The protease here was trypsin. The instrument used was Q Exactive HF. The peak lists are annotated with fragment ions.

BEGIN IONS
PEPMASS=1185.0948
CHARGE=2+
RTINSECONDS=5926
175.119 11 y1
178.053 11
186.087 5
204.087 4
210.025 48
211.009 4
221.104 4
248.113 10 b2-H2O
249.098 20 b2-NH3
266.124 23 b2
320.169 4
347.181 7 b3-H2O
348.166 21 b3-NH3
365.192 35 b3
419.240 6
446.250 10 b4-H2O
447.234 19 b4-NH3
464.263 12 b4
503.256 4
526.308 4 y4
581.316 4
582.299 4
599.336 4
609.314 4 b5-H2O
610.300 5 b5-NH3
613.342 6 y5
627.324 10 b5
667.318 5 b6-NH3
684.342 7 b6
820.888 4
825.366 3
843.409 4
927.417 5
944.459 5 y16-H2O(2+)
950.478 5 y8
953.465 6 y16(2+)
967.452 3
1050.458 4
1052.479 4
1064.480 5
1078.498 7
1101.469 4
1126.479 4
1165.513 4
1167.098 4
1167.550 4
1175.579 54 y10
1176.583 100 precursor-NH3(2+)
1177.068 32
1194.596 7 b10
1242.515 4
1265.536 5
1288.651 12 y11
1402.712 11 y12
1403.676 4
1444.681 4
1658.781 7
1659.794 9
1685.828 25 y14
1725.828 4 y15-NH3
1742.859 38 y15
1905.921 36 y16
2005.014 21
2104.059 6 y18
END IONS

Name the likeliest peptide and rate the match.
QHVVYGPWNLPQSSYSHLTR - confident, 99%

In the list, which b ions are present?
b2, b3, b4, b5, b6 and b10.